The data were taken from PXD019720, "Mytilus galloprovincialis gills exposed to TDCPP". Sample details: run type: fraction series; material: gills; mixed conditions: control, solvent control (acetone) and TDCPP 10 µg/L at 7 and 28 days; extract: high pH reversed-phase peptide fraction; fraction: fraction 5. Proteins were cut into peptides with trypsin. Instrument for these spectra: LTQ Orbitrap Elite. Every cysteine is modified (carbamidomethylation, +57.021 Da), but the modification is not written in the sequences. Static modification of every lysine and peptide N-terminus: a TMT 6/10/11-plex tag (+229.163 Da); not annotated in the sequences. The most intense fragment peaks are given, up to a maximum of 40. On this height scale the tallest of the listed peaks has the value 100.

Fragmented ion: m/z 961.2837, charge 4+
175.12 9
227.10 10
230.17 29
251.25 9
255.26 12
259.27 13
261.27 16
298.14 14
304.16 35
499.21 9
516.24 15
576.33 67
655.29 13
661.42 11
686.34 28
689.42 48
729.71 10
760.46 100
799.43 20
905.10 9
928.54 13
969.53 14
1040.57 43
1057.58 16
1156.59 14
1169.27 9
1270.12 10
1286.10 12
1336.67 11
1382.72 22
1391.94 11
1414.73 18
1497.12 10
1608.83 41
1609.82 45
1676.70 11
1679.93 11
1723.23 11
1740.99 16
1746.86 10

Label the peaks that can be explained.
175.12 is y1, 304.16 is y2, 516.24 is y4, 686.34 is y6, 799.43 is y7, 969.53 is y9, 1040.57 is y10, 1382.72 is y13, 1608.83 is y15, 576.33 is b3, 689.42 is b4, 760.46 is b5, 928.54 is b7, 1057.58 is b8, 1414.73 is b11, 499.21 is y4-NH3, 661.42 is a4, 227.10 is int PE, 298.14 is int PAE, 655.29 is int PAELED, 230.17 is whole tag

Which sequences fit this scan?
AFQIAPAELEDVLLKHPEVQDAAVIGIPDER - 0.99

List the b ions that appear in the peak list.
b3, b4, b5, b7, b8 and b11.

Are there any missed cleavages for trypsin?
The missed-cleavage count is 1, with no cut after K15.

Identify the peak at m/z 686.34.
m/z 686.34 is due to y6, that is, the last 6 residues (GIPDER), charge 1+.

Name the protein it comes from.
Uncharacterized protein (MGAL_10B016429, A0A8B6CE69), residues 468 to 498.